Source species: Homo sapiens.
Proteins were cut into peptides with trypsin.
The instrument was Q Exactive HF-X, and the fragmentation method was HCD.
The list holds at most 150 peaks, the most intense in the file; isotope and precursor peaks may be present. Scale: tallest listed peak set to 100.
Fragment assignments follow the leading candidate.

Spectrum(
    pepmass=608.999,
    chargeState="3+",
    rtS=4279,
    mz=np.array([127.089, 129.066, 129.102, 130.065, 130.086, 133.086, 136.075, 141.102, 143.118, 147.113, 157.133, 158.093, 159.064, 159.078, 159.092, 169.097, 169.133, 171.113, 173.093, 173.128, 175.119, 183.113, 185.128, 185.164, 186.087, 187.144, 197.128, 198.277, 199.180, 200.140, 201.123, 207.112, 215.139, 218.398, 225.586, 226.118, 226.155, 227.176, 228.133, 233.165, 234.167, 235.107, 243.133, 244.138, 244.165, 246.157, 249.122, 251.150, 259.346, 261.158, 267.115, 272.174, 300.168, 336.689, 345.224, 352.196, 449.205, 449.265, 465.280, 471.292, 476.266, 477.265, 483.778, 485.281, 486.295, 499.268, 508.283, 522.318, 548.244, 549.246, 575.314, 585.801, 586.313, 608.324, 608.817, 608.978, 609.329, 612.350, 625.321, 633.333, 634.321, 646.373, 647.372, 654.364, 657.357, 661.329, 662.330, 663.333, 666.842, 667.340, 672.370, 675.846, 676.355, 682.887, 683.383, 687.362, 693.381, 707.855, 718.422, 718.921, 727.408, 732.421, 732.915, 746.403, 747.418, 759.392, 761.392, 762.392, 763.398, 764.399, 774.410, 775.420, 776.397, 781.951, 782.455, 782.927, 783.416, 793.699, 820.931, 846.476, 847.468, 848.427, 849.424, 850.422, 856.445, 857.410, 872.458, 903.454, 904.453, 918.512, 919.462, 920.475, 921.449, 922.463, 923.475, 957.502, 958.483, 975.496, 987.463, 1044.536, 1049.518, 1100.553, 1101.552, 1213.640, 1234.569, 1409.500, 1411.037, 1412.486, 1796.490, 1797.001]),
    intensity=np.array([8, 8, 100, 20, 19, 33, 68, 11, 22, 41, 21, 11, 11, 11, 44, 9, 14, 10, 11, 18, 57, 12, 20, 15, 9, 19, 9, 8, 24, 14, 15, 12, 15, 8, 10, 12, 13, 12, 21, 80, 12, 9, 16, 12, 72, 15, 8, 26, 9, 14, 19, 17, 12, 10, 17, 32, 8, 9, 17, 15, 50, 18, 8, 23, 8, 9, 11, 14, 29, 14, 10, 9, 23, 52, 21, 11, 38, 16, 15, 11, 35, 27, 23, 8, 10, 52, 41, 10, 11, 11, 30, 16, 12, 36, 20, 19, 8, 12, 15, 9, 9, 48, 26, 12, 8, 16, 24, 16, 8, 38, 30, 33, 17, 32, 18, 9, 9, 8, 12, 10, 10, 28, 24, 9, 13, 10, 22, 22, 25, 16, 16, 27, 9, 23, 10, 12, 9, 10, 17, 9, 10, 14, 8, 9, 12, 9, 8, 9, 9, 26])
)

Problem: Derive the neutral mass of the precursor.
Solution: The neutral mass is 1823.975 Da, from (m/z − 1.00728) × 3.

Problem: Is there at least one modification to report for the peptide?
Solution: No, there is none to report.

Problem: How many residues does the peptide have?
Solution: A total of 16 residues.

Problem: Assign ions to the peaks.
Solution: {"147.11": "y1 +K", "244.17": "y2 +P", "471.29": "y4 +NL", "586.31": "y5 +D", "687.36": "y6 +T", "872.46": "y8 +AN", "987.46": "y9 +D", "1100.55": "y10 +I", "1213.64": "y11 +L", "675.85": "y12 2+ +H", "782.93": "y14 2+ +TI", "856.45": "y15 2+ +F", "261.16": "b2 +LF", "612.35": "b5 +TIH", "129.10": "y1-H2O", "130.09": "y1-NH3", "226.16": "y2-H2O", "666.84": "y12-H2O 2+", "667.34": "y12-NH3 2+", "774.41": "y14-NH3 2+", "233.17": "a2", "352.20": "int. TIH", "465.28": "int. TIHL", "234.17": "a2 M+1", "1101.55": "y10 M+1"}

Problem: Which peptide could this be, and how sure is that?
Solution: LFTIHLIDANTDNLPK [99%]
Another precursor seems to contribute: RFDEILEASDGIMVAR, charge 3, m/z 607.98; its peaks: y1 175.12, y2 246.16, y3 345.22, y4 476.27, b4 548.24, b5 661.33, y7 761.39, y8 848.43, b7 903.45, y9 919.46